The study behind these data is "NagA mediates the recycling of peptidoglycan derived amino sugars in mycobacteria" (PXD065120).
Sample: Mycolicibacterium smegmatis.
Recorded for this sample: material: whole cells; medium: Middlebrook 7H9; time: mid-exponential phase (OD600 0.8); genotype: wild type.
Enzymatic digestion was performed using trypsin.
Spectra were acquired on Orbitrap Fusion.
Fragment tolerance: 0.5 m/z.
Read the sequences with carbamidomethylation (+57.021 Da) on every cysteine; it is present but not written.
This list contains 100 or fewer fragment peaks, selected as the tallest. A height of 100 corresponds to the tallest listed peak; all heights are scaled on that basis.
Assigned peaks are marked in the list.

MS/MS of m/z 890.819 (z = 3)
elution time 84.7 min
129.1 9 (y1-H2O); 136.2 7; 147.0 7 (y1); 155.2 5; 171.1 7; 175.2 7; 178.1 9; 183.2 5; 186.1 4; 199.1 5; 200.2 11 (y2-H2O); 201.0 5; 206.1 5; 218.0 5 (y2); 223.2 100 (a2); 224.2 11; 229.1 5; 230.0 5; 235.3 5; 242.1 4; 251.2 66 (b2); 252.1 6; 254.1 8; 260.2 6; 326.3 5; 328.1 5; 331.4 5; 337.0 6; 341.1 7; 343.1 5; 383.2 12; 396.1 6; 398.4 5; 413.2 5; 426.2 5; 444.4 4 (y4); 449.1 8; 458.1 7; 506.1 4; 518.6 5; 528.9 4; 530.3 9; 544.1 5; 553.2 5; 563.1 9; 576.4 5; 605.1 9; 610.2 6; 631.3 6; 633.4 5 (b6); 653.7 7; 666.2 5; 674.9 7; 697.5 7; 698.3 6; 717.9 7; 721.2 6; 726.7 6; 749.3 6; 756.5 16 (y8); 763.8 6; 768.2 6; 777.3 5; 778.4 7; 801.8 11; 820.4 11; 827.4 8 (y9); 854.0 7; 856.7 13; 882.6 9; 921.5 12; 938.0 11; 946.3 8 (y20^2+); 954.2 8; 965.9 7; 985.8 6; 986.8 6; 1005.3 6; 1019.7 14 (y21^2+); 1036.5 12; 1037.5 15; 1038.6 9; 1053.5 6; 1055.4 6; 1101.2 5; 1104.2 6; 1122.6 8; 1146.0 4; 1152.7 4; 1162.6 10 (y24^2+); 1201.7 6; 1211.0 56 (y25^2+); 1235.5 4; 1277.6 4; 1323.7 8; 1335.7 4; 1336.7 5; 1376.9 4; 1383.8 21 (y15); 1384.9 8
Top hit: HIPGVEFTGIVHPGLMGTAPSAGLLAK, 98%
Theoretical neutral mass: 2669.4363 Da
Share of listed intensity explained: 38%
Backbone bonds with an ion: 10 of 26
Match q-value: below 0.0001
Source protein: Formamidase (MSMEI_4264, I7FH52)
Protein's organism: Mycolicibacterium smegmatis
Neutral mass: 2669.435 Da